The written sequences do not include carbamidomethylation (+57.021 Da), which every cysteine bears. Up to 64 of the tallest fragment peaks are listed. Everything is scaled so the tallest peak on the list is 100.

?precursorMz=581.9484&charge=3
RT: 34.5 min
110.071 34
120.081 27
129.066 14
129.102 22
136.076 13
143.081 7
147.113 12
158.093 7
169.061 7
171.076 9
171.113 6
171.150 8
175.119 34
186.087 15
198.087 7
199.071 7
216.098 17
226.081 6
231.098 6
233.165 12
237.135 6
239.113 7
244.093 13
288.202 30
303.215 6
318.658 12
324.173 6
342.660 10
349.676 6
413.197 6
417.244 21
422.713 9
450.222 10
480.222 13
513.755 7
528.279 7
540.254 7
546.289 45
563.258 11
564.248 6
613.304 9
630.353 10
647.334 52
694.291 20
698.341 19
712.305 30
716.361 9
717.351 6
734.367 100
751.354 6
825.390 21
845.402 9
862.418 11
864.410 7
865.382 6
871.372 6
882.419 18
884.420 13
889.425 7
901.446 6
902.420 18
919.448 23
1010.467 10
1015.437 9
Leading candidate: NEVHTMLGQSTEEIR (very high, 99%)
Modified residues: none
Calculated monoisotopic mass: 1742.8257 Da
Precursor mass error: -1.4 ppm
Intensity explained: 70%
Backbone bonds with an ion: 11 of 14
Organism: Mus musculus
Neutral mass: 1742.823 Da
Peak labels:
110.071 34 (imm H)
120.081 27 (n/a)
129.066 14 (n/a)
129.102 22 (n/a)
136.076 13 (n/a)
143.081 7 (n/a)
147.113 12 (n/a)
158.093 7 (y1-NH3)
169.061 7 (n/a)
171.076 9 (n/a)
171.113 6 (internal-LG)
171.150 8 (n/a)
175.119 34 (y1)
186.087 15 (internal-GQ)
198.087 7 (n/a)
199.071 7 (n/a)
216.098 17 (a2)
226.081 6 (b2-H2O)
231.098 6 (internal-TE)
233.165 12 (n/a)
237.135 6 (internal-VH)
239.113 7 (internal-HT)
244.093 13 (b2)
288.202 30 (y2)
303.215 6 (n/a)
318.658 12 (n/a)
324.173 6 (y5++)
342.660 10 (n/a)
349.676 6 (n/a)
413.197 6 (b7++)
417.244 21 (y3)
422.713 9 (y7-H2O++)
450.222 10 (n/a)
480.222 13 (b4)
513.755 7 (n/a)
528.279 7 (y4-H2O)
540.254 7 (b10-H2O++)
546.289 45 (y4)
563.258 11 (b5-H2O)
564.248 6 (b5-NH3)
613.304 9 (n/a)
630.353 10 (n/a)
647.334 52 (y5)
694.291 20 (b6-H2O)
698.341 19 (n/a)
712.305 30 (b6)
716.361 9 (y6-H2O)
717.351 6 (y6-NH3)
734.367 100 (y6)
751.354 6 (n/a)
825.390 21 (b7)
845.402 9 (y7-NH3)
862.418 11 (y7)
864.410 7 (b8-H2O)
865.382 6 (b8-NH3)
871.372 6 (n/a)
882.419 18 (b8)
884.420 13 (n/a)
889.425 7 (n/a)
901.446 6 (y8-H2O)
902.420 18 (y8-NH3)
919.448 23 (y8)
1010.467 10 (b9)
1015.437 9 (n/a)

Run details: Organisms in this study: Homo sapiens and Mus musculus. Sample conditions: strain: C57BL/6; material: cerebellum; genotype: wild type; extract: whole tissue lysate (8 M urea); method: Orbitrap Exploris 480. The digestion used trypsin. Fragmentation technique: HCD.